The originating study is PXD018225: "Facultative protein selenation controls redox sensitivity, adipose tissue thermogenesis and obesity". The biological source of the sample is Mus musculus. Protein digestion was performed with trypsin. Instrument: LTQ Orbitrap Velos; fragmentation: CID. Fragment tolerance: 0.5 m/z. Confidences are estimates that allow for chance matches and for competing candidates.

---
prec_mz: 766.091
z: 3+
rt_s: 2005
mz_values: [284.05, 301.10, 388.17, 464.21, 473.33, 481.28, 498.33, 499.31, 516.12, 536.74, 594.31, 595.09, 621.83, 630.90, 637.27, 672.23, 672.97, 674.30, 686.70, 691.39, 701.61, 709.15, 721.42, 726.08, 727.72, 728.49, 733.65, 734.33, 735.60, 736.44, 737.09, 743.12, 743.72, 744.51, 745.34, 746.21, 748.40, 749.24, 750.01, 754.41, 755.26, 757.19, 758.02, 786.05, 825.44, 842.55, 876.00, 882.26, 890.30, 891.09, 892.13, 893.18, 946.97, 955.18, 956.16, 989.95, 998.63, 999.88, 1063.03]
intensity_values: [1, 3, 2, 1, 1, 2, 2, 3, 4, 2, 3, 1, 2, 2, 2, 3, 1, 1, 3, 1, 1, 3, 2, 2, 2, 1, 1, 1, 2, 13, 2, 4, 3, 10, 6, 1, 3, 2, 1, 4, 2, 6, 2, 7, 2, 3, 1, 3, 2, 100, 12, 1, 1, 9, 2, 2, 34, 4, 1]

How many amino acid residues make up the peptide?
The peptide is 19 residues long.

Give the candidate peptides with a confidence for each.
#1 NGESQPLVQTAVTNIDRPK(tmt) [99%]

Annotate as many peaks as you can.
  891.09 y14²⁺
  998.63 y16²⁺
  736.44 y11²⁺
  744.51 y4
  955.18 y15²⁺
  786.05 y12²⁺
  745.34 y4 13C
  516.12 b5
  301.10 b3
  842.55 y13²⁺
  499.31 b5-NH3
  498.33 b5-H2O

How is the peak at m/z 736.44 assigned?
The ion y11²⁺ gives the peak at m/z 736.44; it corresponds to the last 11 residues (QTAVTNIDRPK), charge 2+.

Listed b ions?
b3 and b5.

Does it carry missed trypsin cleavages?
No missed sites.

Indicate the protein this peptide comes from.
Fibronectin (Fn1, P11276), residues 1708 to 1726; the same sequence is also encoded elsewhere (other genes: 1).